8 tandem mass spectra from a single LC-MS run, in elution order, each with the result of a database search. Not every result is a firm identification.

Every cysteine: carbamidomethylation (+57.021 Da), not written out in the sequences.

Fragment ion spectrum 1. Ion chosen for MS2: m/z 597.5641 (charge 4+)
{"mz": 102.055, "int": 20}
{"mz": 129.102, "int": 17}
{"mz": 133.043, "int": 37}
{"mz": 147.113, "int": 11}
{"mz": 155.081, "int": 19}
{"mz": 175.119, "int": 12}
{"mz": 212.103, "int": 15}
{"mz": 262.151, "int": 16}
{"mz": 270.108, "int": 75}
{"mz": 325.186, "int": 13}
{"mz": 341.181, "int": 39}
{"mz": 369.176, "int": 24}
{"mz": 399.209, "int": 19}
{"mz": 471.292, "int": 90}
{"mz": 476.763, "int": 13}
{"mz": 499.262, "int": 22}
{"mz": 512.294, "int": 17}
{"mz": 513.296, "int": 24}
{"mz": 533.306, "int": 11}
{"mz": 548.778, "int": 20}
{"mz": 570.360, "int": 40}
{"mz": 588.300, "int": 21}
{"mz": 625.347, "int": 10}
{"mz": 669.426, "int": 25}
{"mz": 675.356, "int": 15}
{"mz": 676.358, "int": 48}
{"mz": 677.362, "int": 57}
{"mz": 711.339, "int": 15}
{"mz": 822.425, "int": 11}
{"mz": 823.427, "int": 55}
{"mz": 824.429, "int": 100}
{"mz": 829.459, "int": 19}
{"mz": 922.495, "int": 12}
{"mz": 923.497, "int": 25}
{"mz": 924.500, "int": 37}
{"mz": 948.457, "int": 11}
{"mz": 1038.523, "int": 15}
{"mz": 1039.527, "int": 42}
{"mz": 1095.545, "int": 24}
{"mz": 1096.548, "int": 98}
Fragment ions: 147.11 y1 +K, 471.29 y4 +PNL, 570.36 y5 +V, 669.43 y6 +V, 829.46 y7 +C, 499.26 b4, 711.34 b6 +PD, 476.76 b8++ +KL, 533.31 b9++ +I, 129.10 y1-H2O, 625.35 b11-H2O++, 325.19 internal-PNL, 341.18 internal-PDK, 102.06 imm(E), 133.04 imm(C(cam))
Top candidate: RVNEPDKLITTCECVVPNLK with an M+2 precursor
Confidence: 0.90

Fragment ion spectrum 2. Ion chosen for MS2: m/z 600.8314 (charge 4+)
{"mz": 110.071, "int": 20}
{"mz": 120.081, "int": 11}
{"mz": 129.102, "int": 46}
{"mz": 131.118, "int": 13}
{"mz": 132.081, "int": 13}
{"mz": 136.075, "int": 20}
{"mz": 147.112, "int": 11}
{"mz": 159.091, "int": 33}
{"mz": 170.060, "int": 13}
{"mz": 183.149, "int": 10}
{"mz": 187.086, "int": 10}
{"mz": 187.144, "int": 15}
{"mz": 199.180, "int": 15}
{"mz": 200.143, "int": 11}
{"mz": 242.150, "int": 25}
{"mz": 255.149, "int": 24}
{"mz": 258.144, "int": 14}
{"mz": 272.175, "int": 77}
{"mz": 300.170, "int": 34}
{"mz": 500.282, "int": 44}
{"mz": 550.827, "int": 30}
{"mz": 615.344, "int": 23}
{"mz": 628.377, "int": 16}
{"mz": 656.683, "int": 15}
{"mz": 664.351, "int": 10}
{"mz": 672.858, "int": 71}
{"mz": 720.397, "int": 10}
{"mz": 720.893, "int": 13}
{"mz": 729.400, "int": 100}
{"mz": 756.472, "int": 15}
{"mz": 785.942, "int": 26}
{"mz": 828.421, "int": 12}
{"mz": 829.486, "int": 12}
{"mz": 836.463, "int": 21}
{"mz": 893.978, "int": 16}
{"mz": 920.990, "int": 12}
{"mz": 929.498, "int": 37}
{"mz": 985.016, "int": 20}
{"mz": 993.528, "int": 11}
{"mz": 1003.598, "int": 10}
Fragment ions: 147.11 y1 +K, 500.28 y4 +PQQ, 628.38 y5 +K, 756.47 y6 +K, 550.83 y9++ +SEK, 615.34 y10++ +E, 672.86 y11++ +D, 729.40 y12++ +L, 785.94 y13++ +L, 836.46 y14++ +T, 893.98 y15++ +D, 929.50 y16++ +A, 993.53 y17++ +Q, 300.17 b2 +WI, 828.42 b7, 129.10 y1-H2O, 258.14 y2-NH3, 664.35 y11-NH3++, 720.40 y12-H2O++, 720.89 y12-NH3++, 920.99 y16-NH3++, 985.02 y17-NH3++, 272.18 a2, 242.15 internal-IQ, 159.09 imm(W)
Top candidate: WIIQADTLLDESEKKKPQQK with an M+2 precursor
Confidence: 0.99

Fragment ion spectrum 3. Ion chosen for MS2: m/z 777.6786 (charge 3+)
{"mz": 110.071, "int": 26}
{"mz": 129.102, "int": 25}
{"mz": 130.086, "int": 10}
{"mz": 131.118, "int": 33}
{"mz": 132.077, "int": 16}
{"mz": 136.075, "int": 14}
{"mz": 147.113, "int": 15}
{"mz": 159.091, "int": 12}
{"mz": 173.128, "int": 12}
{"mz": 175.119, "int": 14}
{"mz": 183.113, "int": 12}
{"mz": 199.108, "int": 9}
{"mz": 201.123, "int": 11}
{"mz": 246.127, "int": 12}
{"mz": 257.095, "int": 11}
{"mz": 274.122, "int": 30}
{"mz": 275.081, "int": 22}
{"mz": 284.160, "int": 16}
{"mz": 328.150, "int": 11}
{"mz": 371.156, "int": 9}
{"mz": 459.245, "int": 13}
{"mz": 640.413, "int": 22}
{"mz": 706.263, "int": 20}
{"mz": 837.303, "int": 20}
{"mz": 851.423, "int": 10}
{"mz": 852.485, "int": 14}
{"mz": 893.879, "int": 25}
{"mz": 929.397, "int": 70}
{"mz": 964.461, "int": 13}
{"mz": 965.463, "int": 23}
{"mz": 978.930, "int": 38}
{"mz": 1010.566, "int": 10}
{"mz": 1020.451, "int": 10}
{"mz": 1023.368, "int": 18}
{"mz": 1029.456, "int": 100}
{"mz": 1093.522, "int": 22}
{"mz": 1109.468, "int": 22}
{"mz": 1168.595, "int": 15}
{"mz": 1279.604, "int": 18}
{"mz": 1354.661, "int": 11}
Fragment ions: 147.11 y1 +K, 706.26 y6, 837.30 y7 +M, 1023.37 y9 +GE, 893.88 y15++, 929.40 y16++ +A, 978.93 y17++ +V, 1029.46 y18++ +T, 1109.47 y19++ +C, 274.12 b2 +LC, 129.10 y1-H2O, 130.09 y1-NH3, 201.12 y2-NH3, 1020.45 y18-H2O++, 246.13 a2, 136.08 imm(Y)
Top candidate: LCTVATLRETYGEMAD(-h2o)CCAK
Confidence: 0.40

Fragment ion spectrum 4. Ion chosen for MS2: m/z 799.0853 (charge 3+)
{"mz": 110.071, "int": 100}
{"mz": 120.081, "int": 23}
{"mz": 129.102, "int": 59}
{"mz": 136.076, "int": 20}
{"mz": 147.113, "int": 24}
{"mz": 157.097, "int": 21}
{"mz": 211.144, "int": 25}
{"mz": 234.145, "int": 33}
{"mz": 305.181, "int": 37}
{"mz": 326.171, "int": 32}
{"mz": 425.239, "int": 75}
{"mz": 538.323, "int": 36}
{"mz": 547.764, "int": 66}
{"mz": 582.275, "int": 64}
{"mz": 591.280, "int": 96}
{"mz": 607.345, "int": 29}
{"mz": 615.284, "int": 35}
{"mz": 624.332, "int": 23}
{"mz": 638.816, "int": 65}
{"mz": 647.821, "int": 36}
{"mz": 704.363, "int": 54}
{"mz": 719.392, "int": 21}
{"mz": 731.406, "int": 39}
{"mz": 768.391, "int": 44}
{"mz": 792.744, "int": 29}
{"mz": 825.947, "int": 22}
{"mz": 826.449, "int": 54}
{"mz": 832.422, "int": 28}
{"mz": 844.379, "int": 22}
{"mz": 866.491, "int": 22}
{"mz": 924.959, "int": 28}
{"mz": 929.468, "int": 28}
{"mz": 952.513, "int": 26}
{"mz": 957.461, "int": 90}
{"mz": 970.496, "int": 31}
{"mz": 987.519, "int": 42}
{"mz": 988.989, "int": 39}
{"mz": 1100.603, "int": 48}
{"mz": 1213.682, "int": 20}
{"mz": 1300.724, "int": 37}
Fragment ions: 147.11 y1 +K, 234.15 y2 +S, 704.36 y12++, 987.52 b8, 1100.60 b9 +I, 1213.68 b10 +L, 607.35 b10++, 924.96 b15++, 129.10 y1-H2O, 970.50 b8-NH3, 792.74 prec-H2O+++, 120.08 imm(F), 136.08 imm(Y)
Top candidate: RFFSYGTKILYQNTEALQSK with an M+1 precursor
Confidence: 0.60

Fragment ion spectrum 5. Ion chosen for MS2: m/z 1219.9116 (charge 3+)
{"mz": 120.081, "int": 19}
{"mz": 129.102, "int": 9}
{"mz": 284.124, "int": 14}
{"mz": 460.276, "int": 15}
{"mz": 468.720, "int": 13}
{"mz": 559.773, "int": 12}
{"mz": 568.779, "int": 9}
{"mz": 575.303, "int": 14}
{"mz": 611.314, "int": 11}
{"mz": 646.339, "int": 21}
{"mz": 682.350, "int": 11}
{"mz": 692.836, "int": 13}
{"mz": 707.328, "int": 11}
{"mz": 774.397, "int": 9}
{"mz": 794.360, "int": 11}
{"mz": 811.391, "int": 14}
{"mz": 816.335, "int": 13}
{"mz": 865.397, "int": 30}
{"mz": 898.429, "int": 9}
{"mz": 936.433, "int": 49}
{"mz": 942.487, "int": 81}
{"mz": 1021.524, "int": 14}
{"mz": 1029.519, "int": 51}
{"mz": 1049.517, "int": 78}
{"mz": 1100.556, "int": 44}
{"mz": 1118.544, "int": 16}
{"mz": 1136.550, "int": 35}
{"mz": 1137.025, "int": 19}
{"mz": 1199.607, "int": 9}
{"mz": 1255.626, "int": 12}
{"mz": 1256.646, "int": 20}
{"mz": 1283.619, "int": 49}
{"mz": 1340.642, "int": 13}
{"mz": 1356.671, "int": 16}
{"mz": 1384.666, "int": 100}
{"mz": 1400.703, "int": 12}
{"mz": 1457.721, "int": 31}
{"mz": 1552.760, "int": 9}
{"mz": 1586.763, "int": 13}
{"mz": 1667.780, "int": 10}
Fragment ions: 460.28 y4, 575.30 y5 +D, 646.34 y6 +A, 774.40 y7 +Q, 942.49 y9 +PA, 1029.52 y10 +S, 1100.56 y11 +A, 1256.65 y13 +GV, 1400.70 y15 +GS, 1457.72 y16 +G, 1586.76 y17 +E, 1137.03 y25++, 707.33 b5, 794.36 b6 +S, 865.40 b7 +A, 936.43 b8 +A, 468.72 b8++, 1049.52 b9 +L, 1136.55 b10 +S, 568.78 b10++, 1283.62 b11 +F, 1384.67 b12 +T, 692.84 b12++, 1552.76 b14 +PA, 1667.78 b15 +D, 1118.54 b10-H2O, 559.77 b10-H2O++, 1021.52 a9, 1255.63 a11, 1356.67 a12, 284.12 internal-PAD, 611.31 internal-PAQADK, 120.08 imm(F)
Top candidate: RYCINSAALSFTPADSSGTAEGGSGVASPAQADKAEL with an M+1 precursor
Confidence: 0.99

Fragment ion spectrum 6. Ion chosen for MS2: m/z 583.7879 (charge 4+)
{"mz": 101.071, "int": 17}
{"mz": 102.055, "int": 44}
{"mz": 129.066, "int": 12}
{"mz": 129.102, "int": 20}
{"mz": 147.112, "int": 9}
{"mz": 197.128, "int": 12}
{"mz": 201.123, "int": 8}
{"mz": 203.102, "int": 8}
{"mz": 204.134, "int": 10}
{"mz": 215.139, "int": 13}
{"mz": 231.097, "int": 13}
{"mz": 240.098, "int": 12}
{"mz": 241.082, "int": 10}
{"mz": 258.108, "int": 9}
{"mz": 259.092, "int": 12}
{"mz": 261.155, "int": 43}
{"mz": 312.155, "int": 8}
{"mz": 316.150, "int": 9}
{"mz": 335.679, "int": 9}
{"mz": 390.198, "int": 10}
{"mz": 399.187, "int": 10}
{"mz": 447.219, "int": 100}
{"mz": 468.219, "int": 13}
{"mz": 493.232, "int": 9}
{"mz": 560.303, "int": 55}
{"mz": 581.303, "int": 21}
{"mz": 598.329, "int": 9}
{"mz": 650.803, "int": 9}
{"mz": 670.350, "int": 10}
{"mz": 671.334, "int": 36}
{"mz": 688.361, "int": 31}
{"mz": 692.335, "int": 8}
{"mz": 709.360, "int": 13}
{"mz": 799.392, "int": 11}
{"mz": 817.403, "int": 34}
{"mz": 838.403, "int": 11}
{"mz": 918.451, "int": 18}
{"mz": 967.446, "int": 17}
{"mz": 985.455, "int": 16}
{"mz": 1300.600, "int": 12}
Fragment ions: 147.11 y1 +K, 204.13 y2 +G, 261.16 y3 +G, 390.20 y4 +E, 447.22 y5 +G, 560.30 y6 +L, 688.36 y7 +Q, 817.40 y8 +E, 918.45 y9 +T, 985.46 b8, 493.23 b8++, 1300.60 b11 +ISD, 650.80 b11++, 129.10 y1-H2O, 670.35 y7-H2O, 671.33 y7-NH3, 335.68 y7-H2O++, 799.39 y8-H2O, 468.22 b4-H2O, 581.30 b5-H2O, 709.36 b6-H2O, 838.40 b7-H2O, 967.45 b8-H2O, 102.06 a1, 197.13 internal-LT-H2O, 201.12 internal-IS, 203.10 internal-TE-CO, 215.14 internal-LT, 231.10 internal-TE, 240.10 internal-QE-H2O, 241.08 internal-EE-H2O, 258.11 internal-QE, 259.09 internal-EE, 316.15 internal-ISD, 101.07 imm(Q)
Top candidate: ENKNLQEEISDLTEQLGEGGK with an M+1 precursor
Confidence: 0.99

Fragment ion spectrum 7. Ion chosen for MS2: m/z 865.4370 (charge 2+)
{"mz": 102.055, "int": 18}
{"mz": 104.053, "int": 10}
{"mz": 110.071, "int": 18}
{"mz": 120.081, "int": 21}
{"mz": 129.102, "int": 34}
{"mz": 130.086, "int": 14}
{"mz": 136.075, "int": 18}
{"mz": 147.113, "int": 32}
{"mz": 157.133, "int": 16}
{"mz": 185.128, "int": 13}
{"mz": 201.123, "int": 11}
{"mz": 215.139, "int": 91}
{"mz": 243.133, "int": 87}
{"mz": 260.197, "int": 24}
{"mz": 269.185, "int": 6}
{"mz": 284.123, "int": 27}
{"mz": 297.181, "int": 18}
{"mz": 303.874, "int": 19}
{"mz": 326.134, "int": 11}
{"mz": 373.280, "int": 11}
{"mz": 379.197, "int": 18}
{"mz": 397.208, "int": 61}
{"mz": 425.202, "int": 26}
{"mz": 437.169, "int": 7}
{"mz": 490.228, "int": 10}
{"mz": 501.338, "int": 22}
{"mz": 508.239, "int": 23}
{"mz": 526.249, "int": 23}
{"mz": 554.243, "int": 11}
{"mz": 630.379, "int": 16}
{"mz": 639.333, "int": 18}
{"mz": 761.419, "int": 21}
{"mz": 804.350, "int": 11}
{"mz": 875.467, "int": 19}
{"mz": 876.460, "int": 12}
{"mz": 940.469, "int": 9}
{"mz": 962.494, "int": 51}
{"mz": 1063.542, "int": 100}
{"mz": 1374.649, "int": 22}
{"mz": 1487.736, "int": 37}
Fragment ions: 147.11 y1 +K, 260.20 y2 +I, 373.28 y3 +I, 501.34 y4 +Q, 630.38 y5 +E, 761.42 y6 +M, 875.47 y7 +N, 962.49 y8 +S, 1063.54 y9 +T, 1374.65 y12 +D(-h2o)DV, 1487.74 y13 +L, 243.13 b2 +LE, 129.10 y1-H2O, 130.09 y1-NH3, 215.14 a2, 201.12 internal-VT, 326.13 internal-LD(-h2o)D, 425.20 internal-LD(-h2o)DV, 102.06 imm(E), 104.05 imm(M)
Top candidate: LELD(-h2o)DVTSNMEQIIK
Confidence: 0.45
Close rivals: LELDD(-h2o)VTSNMEQIIK, probability 0.45

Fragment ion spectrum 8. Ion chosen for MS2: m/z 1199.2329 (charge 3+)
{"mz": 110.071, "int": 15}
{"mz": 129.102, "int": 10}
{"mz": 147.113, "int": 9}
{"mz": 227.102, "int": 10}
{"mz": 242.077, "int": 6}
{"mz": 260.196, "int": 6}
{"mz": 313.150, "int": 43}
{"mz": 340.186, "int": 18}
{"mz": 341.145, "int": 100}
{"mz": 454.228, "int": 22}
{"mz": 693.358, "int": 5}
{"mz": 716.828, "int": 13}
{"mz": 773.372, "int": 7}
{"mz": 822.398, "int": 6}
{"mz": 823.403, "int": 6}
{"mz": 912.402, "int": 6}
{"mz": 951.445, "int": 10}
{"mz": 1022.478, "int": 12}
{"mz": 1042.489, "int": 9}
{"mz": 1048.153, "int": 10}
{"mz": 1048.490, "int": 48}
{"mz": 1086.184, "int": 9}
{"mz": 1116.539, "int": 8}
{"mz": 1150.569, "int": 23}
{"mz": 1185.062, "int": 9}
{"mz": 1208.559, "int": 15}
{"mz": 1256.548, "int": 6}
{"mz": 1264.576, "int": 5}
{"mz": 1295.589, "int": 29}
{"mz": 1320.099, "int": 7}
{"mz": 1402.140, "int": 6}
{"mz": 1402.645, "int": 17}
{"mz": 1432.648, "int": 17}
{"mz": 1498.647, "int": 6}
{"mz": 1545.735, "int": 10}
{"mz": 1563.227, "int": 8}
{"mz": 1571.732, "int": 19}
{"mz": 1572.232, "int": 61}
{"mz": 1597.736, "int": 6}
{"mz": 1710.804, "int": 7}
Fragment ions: 147.11 y1 +K, 260.20 y2 +L, 693.36 y6, 822.40 y7 +E, 951.45 y8 +E, 1022.48 y9 +A, 1208.56 y10 +W, 1295.59 y11 +S, 1432.65 y12 +H, 716.83 y12++, 1545.74 y13 +L, 773.37 y13++, 1264.58 y22++, 1402.14 y24++ +FQ, 1571.73 y27++ +PEL, 242.08 b3 +SN(-nh3)G, 341.15 b4 +V, 454.23 b5 +L, 129.10 y1-H2O, 1320.10 y23-NH3++, 1563.23 y27-NH3++, 313.15 a4, 227.10 internal-PE, 340.19 internal-LPE, 110.07 imm(H), 823.40 y7 isotope, 1402.65 y24++ isotope, 1572.23 y27++ isotope
Top candidate: SN(-nh3)GVLPELFQCHGTADELVLHSWAEETNSMLK
Confidence: 0.40

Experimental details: The sample under study is from Homo sapiens. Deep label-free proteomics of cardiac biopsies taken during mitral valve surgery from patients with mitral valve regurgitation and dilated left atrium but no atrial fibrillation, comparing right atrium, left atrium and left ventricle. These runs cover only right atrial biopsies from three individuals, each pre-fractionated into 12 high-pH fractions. Sample details: material: right atrium biopsy; clinical group: mitral valve regurgitation; fraction: 4. Protein cleavage by trypsin. Spectra from Q Exactive, fragmentation method HCD.